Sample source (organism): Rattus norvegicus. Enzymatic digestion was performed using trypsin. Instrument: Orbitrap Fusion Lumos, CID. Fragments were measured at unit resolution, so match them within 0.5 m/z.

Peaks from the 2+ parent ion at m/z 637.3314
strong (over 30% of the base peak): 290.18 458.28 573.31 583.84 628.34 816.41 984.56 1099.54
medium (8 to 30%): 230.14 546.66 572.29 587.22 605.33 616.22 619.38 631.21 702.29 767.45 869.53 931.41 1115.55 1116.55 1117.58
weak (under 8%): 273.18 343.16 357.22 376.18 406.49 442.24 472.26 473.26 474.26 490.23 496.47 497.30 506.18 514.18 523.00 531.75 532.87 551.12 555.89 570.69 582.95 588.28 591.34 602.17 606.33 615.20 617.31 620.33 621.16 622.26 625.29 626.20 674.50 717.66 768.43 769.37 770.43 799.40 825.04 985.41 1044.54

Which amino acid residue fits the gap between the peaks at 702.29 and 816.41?
The step is 114.12; asparagine (N) has residue mass 114.04 and matches it.

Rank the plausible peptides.
[+229.1629]-IDNPTVDDR
Match probability: 0.99
Also possible: none

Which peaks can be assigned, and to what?
- 273.18: y2-NH3
- 290.18: y2
- 458.28: b2
- 572.29: b3
- 587.22: y5-H2O
- 605.33: y5
- 628.34: prec-H2O^2
- 702.29: y6
- 770.43: b5
- 799.40: y7-NH3
- 816.41: y7
- 869.53: b6
- 931.41: y8
- 984.56: b7
- 985.41: b7 isotope
- 1099.54: b8

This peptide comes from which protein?
Vinculin (Vcl, P85972), residues 504 to 512.

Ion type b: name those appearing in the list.
b2, b3, b5, b6, b7 and b8.